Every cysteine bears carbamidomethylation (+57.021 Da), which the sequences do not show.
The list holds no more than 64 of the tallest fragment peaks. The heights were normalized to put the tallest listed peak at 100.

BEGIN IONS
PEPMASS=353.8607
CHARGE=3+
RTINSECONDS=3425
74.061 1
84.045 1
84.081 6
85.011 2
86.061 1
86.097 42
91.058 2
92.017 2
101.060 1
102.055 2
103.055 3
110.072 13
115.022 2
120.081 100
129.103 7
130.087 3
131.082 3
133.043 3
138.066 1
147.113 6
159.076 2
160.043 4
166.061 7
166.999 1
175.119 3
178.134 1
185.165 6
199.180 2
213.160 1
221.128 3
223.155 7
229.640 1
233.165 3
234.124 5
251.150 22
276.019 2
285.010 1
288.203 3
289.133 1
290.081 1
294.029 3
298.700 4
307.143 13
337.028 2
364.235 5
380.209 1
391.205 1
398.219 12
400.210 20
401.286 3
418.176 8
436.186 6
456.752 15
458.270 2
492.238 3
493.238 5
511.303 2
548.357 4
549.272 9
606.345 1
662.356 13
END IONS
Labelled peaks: 147.11 = y1 +K; 74.06 = y1^2; 307.14 = y2 +C; 436.19 = y3 +E; 549.27 = y4 +I; 662.36 = y5 +I; 400.21 = y6^2 +H; 456.75 = y7^2 +L; 398.22 = b3 +FLH; 511.30 = b4 +I; 129.10 = y1-H2O; 130.09 = y1-NH3; 289.13 = y2-H2O; 418.18 = y3-H2O; 391.21 = y6-H2O^2; 380.21 = b3-H2O; 233.17 = a2; 223.16 = internal-LH-CO; 251.15 = internal-LH; 290.08 = internal-EC; 364.24 = internal-LHI; 84.05 = imm. E-H2O; 84.08 = imm. K-NH3; 86.10 = imm. L/I; 102.06 = imm. E; 110.07 = imm. H; 120.08 = imm. F; 133.04 = imm. C(cam)
Best hit: FLHIIECK
Reliability: almost certain
Elemental formula: C49H78N12O12S
Intensity explained: 79%
Bonds covered: 7 of 7
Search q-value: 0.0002
Protein: TLC domain-containing protein (WBGene00304377, A0A8R1Z766)
Location: 254-261
Species: Pristionchus pacificus

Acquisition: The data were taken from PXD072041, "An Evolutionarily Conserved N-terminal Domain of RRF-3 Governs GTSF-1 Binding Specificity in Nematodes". Species listed for the study: Caenorhabditis briggsae and Pristionchus pacificus. Sample details: material: whole animals (gravid adults); genotype: wild type; treatment: IgG control (rabbit IgG); time: adult; extract: immunoprecipitation. Proteins were proteolysed with trypsin. The measurements used Q Exactive Plus as the mass spectrometer and HCD for fragmentation.